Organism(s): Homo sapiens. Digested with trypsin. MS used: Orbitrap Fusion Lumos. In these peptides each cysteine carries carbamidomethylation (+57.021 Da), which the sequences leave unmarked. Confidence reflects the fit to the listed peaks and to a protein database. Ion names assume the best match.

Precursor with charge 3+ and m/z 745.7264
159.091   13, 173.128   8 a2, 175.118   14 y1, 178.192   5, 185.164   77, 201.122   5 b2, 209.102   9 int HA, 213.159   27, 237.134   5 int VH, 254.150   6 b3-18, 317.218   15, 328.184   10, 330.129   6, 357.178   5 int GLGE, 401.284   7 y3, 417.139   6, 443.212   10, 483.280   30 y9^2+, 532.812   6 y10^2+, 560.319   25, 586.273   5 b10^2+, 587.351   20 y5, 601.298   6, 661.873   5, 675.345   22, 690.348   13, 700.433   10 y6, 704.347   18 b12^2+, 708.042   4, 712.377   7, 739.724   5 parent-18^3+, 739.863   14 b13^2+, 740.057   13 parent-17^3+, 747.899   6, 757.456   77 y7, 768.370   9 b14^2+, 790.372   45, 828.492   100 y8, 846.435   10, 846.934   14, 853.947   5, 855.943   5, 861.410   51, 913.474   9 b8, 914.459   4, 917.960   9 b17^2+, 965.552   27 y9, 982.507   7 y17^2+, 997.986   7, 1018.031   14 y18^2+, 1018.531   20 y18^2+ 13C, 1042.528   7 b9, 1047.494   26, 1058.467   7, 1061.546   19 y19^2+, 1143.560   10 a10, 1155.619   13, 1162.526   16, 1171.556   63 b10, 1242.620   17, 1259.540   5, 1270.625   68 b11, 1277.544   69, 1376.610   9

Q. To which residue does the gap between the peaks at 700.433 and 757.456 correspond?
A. A gap of 57.023 fits glycine (G), residue mass 57.021.

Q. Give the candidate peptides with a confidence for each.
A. LSAEQLRDEEVHAGLGELLR [99%]

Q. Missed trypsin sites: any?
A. The peptide has 1, after R7.

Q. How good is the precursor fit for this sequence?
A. m/z calculated: 745.7291. Resulting error: -3.6 ppm.